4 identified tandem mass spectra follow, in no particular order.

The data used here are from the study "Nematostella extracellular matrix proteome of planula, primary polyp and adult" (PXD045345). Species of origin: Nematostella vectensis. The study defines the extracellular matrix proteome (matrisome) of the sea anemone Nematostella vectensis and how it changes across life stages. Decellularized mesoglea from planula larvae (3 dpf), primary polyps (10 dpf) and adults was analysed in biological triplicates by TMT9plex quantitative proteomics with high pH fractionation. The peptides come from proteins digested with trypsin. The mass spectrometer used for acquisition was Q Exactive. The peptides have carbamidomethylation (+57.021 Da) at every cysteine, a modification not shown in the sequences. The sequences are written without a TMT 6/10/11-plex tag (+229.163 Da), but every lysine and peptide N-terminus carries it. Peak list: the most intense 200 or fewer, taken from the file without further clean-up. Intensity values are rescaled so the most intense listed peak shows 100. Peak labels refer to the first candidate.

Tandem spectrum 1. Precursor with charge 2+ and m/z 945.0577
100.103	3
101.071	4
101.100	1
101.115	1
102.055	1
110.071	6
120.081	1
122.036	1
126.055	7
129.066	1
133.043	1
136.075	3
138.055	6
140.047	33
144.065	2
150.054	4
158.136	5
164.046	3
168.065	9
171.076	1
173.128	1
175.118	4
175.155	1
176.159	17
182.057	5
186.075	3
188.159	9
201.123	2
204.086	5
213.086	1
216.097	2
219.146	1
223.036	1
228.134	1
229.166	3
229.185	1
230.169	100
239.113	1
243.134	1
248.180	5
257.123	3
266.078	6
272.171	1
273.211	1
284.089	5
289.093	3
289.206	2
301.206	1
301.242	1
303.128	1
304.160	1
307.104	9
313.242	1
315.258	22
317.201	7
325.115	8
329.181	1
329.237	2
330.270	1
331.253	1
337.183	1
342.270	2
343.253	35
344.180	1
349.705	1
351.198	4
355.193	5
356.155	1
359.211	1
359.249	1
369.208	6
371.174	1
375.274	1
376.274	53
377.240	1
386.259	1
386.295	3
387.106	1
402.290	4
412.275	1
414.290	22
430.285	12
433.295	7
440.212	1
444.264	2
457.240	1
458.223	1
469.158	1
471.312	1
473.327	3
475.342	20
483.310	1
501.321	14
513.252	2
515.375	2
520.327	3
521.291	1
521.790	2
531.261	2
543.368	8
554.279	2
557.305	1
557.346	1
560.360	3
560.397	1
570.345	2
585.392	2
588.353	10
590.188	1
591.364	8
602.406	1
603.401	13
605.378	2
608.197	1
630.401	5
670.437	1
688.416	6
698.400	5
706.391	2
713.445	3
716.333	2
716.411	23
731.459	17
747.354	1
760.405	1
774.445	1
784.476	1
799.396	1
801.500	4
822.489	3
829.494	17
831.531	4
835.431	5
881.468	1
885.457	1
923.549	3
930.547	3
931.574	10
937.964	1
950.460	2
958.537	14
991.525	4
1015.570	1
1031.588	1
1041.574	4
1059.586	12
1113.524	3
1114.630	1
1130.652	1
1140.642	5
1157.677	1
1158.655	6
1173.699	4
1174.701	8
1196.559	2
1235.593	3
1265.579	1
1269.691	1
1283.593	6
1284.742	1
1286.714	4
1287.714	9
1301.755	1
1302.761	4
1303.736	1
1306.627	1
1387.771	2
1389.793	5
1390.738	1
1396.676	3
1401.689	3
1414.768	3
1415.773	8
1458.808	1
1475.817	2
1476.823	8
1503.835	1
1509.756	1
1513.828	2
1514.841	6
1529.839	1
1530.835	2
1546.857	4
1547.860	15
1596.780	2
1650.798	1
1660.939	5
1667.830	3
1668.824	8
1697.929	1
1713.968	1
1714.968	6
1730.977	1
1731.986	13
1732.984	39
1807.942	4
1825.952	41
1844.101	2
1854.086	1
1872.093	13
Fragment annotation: y1 +K = 376.27, y2 +V = 475.34, y3 +Q = 603.40, y4 +Q = 731.46, y6 +TV = 931.57, y8 +IE = 1173.70, y9 +Q = 1301.76, y11 +SS = 1475.82, y12 +A = 1546.86, b1 +I = 343.25, b2 +A = 414.29, b3 +S = 501.32, b4 +S = 588.35, b5 +Q = 716.41, b6 +I = 829.49, b7 +E = 958.54, b8 +T = 1059.59, b9 +V = 1158.66, b10 +Q = 1286.71, b11 +Q = 1414.77, b12 +V = 1513.83, y1-NH3 = 359.25, y3-H2O = 585.39, y4-H2O = 713.45, y9-NH3 = 1284.74, y11-NH3 = 1458.81, y12-NH3 = 1529.84, b3-H2O = 483.31, b4-H2O = 570.35, b5-H2O = 698.40, b8-H2O = 1041.57, b9-H2O = 1140.64, b10-NH3 = 1269.69, a1 = 315.26, a2 = 386.30, a3 = 473.33, a4 = 560.36, a5 = 688.42, a6 = 801.50, a7 = 930.55, a8 = 1031.59, a9 = 1130.65, internal SSQ = 303.13, internal SQI = 329.18, internal IET = 344.18, internal TVQQ = 457.24, internal SQIE = 458.22, imm Q = 101.07, imm E = 102.06, tag ion = 230.17
Possible peptides:
#1 IASSQIETVQQVK, probability 99%
Error: -1.4 ppm

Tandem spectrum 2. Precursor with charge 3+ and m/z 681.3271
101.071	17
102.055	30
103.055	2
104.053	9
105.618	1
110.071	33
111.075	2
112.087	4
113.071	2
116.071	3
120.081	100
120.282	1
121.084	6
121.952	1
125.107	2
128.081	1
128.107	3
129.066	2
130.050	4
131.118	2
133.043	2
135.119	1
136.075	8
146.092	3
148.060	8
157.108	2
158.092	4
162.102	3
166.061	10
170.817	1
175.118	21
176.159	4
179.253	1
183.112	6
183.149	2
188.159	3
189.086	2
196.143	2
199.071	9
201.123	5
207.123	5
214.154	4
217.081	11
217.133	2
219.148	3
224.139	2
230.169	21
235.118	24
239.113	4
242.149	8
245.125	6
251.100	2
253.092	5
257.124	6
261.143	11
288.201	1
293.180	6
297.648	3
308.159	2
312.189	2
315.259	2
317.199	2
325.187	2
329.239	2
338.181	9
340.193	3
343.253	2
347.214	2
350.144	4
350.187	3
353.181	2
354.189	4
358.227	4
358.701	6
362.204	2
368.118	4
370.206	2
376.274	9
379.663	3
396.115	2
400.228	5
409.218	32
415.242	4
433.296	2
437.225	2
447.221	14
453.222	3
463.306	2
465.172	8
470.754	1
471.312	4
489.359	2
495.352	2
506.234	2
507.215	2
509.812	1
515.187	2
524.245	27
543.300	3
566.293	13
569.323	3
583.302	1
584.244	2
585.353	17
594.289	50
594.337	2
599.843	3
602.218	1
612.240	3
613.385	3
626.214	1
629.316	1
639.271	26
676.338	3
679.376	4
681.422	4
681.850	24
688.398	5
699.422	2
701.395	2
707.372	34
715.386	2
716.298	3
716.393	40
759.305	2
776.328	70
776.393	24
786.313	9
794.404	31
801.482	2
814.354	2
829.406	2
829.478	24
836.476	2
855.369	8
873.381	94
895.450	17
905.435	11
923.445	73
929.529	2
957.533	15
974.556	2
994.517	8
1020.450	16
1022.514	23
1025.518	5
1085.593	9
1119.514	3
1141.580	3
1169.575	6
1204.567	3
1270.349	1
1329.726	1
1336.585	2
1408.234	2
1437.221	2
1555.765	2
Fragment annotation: y1 +R = 175.12, y3 +FS = 409.22, y4 +D = 524.25, y5 +D = 639.27, y6 +H = 776.33, y7 +P = 873.38, y8 +F = 1020.45, y9 +V = 1119.51, b2 +CG = 447.22, b3 +F = 594.29, b4 +I = 707.37, b5 +S = 794.40, b6 +E = 923.45, b7 +V = 1022.51, b8 +F = 1169.58, y1-H2O = 157.11, y1-NH3 = 158.09, y2-NH3 = 245.13, y4-H2O = 506.23, y4-NH3 = 507.22, y6-NH3 = 759.31, y6-H2O(2+) = 379.66, y7-H2O = 855.37, b5-H2O = 776.39, b6-H2O = 905.44, a1 = 362.20, a3 = 566.29, a4 = 679.38, a6 = 895.45, a7 = 994.52, a8 = 1141.58, internal IS-H2O = 183.11, internal SE-CO = 189.09, internal SE-H2O = 199.07, internal IS = 201.12, internal PH-CO = 207.12, internal SE = 217.08, internal PH = 235.12, internal HD = 253.09, internal PHD = 350.14, internal HDD = 368.12, internal PHDD = 465.17, internal HDDF = 515.19, internal PHDDF = 612.24, imm E = 102.06, imm H = 110.07, imm R-NH3 = 112.09, imm F = 120.08, imm C(cam) = 133.04, tag ion = 230.17, imm H iso1 = 111.08, imm F iso1 = 121.08
Possible peptides:
#1 CGFISEVFPHDDFSR, probability 99%
Error: +1.4 ppm

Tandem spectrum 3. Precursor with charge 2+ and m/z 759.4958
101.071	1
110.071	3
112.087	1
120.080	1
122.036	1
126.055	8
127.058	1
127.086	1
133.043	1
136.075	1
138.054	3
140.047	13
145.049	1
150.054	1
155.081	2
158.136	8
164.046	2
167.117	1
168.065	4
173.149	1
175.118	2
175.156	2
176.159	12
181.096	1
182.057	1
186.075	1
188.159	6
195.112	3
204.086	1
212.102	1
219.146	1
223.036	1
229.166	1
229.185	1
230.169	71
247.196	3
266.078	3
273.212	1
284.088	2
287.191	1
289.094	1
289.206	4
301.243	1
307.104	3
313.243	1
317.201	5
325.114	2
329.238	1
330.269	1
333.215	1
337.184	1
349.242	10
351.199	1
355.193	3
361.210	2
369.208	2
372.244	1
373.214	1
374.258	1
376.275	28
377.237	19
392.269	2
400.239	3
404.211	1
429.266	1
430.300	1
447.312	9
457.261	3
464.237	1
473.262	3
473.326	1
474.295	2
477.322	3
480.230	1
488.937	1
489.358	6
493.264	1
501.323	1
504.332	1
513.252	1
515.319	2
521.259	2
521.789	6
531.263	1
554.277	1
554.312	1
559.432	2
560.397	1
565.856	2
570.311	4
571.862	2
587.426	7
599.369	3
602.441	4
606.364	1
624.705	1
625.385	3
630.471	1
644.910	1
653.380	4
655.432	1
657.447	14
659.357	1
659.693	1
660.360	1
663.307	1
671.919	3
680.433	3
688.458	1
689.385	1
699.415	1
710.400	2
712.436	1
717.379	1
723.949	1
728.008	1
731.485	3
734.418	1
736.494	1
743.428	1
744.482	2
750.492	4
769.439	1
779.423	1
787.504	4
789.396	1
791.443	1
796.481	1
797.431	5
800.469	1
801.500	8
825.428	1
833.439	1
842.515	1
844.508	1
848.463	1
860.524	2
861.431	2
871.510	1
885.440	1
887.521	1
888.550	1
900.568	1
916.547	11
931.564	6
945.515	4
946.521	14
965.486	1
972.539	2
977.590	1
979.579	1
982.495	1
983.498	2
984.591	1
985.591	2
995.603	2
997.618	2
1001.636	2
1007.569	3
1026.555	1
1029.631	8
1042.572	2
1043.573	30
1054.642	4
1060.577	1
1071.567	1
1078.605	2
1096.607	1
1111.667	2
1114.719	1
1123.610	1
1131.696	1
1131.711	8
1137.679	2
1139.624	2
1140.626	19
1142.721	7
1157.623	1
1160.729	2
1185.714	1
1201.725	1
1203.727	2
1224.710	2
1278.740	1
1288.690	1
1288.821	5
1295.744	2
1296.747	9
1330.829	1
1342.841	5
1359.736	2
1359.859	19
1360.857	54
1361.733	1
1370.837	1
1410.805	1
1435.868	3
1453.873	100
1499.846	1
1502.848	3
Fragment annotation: y1 +K = 376.28, y2 +I = 489.36, y3 +I = 602.44, y4 +E = 731.49, y5 +E = 860.52, y6 +A = 931.56, b1 +K = 587.43, b3 +AE = 787.50, b4 +E = 916.55, b5 +I = 1029.63, b5(2+) = 515.32, b6 +I = 1142.72, b6(2+) = 571.86, y5-H2O = 842.52, a1 = 559.43, a2 = 630.47, a4 = 888.55, a5 = 1001.64, a6 = 1114.72, p-H2O(2+) = 750.49, tag ion = 230.17
Possible peptides:
#1 KAEEIIK, probability 85%
Error: -1.8 ppm

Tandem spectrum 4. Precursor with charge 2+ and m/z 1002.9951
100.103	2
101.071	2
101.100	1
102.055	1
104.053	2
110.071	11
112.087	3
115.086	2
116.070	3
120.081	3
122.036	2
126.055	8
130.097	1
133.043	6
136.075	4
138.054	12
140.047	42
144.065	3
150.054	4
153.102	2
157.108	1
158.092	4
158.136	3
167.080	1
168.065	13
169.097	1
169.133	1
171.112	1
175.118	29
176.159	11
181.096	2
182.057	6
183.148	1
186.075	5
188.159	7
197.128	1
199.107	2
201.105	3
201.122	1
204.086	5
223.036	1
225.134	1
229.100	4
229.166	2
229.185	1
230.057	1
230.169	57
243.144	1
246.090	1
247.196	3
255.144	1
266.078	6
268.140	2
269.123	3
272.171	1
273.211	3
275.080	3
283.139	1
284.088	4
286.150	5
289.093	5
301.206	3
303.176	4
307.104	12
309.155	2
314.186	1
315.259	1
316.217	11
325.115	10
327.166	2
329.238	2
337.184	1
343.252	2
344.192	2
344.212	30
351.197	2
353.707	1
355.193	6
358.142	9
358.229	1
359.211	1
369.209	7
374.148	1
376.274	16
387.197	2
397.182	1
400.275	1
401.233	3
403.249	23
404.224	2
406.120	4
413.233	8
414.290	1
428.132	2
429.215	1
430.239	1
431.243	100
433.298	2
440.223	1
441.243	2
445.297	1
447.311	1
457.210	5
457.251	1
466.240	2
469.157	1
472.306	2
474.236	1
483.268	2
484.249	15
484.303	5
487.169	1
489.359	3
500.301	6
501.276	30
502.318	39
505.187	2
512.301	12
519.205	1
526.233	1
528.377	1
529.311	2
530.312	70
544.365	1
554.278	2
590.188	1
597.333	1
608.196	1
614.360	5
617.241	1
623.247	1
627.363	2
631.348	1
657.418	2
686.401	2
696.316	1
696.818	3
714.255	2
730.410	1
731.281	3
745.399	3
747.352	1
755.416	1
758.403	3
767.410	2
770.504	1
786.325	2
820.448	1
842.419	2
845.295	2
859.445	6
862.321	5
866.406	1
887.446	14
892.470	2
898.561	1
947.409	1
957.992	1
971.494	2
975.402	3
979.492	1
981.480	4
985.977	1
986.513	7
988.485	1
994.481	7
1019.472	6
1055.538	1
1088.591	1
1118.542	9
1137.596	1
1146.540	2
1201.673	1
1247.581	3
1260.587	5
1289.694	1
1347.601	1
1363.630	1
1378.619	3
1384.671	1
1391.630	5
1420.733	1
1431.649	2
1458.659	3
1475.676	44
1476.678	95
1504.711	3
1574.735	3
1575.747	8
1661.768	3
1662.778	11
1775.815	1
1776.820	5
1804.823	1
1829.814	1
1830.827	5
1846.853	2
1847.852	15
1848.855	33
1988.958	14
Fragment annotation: y1 +R = 175.12, y2 +Q = 303.18, y3 +T = 404.22, y4 +P = 501.28, y5 +I = 614.36, y6 +M = 745.40, y7 +N = 859.45, y8 +C = 1019.47, y9 +V = 1118.54, y10 +E = 1247.58, y11 +M = 1378.62, y12 +P = 1475.68, y13 +V = 1574.74, y14 +S = 1661.77, b1 +N = 344.21, b2 +S = 431.24, b3 +V = 530.31, b4 +P = 627.36, b5 +M = 758.40, b6 +E = 887.45, b7 +V = 986.51, b8 +C = 1146.54, b9 +N = 1260.59, b10 +M = 1391.63, b11 +I = 1504.71, y1-H2O = 157.11, y1-NH3 = 158.09, y2-NH3 = 286.15, y3-NH3 = 387.20, y4-H2O = 483.27, y4-NH3 = 484.25, y5-NH3 = 597.33, y7-NH3 = 842.42, y12-NH3 = 1458.66, b2-H2O = 413.23, b3-H2O = 512.30, a1 = 316.22, a2 = 403.25, a3 = 502.32, a5 = 730.41, a10 = 1363.63, p-NH3(2+) = 994.48, internal VP-CO = 169.13, internal PT-CO = 171.11, internal PT-H2O = 181.10, internal VP = 197.13, internal PT = 199.11, internal PM-CO = 201.11, internal PM = 229.10, internal NM = 246.09, internal CN = 275.08, internal PTQ-H2O = 309.16, internal PTQ = 327.17, internal PME = 358.14, internal VCN = 374.15, internal CNM = 406.12, internal VPME = 457.21, internal VCNM = 505.19, internal CNMI = 519.21, internal PMEVC = 617.24, internal PMEVCN = 731.28, imm Q = 101.07, imm E = 102.06, imm M = 104.05, imm R-NH3 = 112.09, imm C(cam) = 133.04, tag ion = 230.17
Possible peptides:
#1 NSVPMEVCNMIPTQR, probability 99%
Error: -1.9 ppm